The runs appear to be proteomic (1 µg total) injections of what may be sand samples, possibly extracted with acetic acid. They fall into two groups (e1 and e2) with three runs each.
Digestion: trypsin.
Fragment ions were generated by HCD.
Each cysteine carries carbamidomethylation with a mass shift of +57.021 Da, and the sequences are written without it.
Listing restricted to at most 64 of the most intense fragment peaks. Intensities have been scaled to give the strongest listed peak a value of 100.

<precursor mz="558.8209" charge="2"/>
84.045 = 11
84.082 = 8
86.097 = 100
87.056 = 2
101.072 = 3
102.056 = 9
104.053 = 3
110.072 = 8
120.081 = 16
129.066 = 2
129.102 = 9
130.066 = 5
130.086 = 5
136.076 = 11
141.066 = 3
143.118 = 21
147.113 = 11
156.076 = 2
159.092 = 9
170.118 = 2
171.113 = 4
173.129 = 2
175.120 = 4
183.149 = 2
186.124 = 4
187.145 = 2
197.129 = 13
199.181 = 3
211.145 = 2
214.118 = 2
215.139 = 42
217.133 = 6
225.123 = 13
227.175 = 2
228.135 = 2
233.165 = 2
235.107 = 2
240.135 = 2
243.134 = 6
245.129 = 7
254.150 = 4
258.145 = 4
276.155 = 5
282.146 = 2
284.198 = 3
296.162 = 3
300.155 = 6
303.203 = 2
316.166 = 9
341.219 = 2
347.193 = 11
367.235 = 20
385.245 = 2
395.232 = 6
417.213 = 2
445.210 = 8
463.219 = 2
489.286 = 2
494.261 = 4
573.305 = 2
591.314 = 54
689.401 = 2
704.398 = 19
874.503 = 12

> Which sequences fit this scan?
ELGIIPFAEK 0.99

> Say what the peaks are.
147.113  y1
276.155  y2
347.193  y3
494.261  y4
591.314  y5
296.162  y5++
704.398  y6
874.503  y8
243.134  b2
300.155  b3
129.102  y1-H2O
130.086  y1-NH3
258.145  y2-H2O
573.305  y5-H2O
225.123  b2-H2O
282.146  b3-H2O
395.232  b4-H2O
102.056  a1
215.139  a2
143.118  int(LG-CO)
171.113  int(LG)
183.149  int(IP-CO)
199.181  int(II-CO)
211.145  int(IP)
217.133  int(PF-CO)
227.175  int(II)
245.129  int(PF)
284.198  int(LGI)
316.166  int(PFA)
445.210  int(PFAE)
84.045  imm E-H2O
84.082  imm K-NH3
86.097  imm L/I
120.081  imm F

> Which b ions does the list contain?
b2 and b3.

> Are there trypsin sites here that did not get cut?
There are none.

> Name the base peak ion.
mz=86.097; ion=imm L/I; description=the immonium ion of leucine or isoleucine

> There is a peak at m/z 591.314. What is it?
That's y5 at m/z 591.314, in other words the last 5 residues (PFAEK), charge 1+.